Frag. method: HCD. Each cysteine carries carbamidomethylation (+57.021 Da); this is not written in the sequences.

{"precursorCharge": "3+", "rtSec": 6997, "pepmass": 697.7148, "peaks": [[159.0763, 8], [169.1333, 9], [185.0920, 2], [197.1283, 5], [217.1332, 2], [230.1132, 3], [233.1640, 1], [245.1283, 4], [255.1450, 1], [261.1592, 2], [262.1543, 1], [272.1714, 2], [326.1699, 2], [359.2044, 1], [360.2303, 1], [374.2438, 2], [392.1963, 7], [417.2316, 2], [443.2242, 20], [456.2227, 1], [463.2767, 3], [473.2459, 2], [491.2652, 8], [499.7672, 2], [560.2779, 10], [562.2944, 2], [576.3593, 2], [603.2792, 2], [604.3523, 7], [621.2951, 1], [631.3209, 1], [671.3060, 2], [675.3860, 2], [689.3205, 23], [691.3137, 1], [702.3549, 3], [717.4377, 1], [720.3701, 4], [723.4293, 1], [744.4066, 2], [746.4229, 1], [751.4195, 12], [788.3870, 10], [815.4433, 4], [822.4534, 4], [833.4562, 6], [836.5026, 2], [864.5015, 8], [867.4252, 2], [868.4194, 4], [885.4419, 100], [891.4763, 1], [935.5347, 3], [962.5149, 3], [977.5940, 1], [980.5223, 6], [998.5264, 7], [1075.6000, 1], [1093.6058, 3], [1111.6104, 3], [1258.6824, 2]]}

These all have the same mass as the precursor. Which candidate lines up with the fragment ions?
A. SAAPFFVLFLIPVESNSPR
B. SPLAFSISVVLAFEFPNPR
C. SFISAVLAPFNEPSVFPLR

SAAPFFVLFLIPVESNSPR (A). Matched ions (b and y): 18 for A, 2 for B and 0 for C.

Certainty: confident
Assigned peaks: 159.0763 [b2]; 169.1333 [int PV-28]; 185.0920 [int SP]; 197.1283 [int PV]; 217.1332 [int PF-28]; 230.1132 [b3]; 233.1640 [int LF-28]; 245.1283 [int PF]; 255.1450 [y2-17]; 261.1592 [int LF]; 272.1714 [y2]; 326.1699 [int PVE]; 359.2044 [y3]; 360.2303 [int FVL]; 374.2438 [int LFL]; 392.1963 [int PFF]; 443.2242 [y8^2]; 456.2227 [b5-18]; 473.2459 [y4]; 491.2652 [int PFFV]; 499.7672 [y9^2]; 560.2779 [y5]; 604.3523 [int PFFVL]; 671.3060 [y6-18]; 689.3205 [y6]; 702.3549 [b7-18]; 720.3701 [b7]; 751.4195 [int PFFVLF]; 788.3870 [y7]; 815.4433 [b8-18]; 833.4562 [b8]; 867.4252 [y8-18]; 868.4194 [y8-17]; 885.4419 [y8]; 962.5149 [b9-18]; 980.5223 [b9]; 998.5264 [y9]; 1075.6000 [b10-18]; 1093.6058 [b10]; 1111.6104 [y10]; 1258.6824 [y11]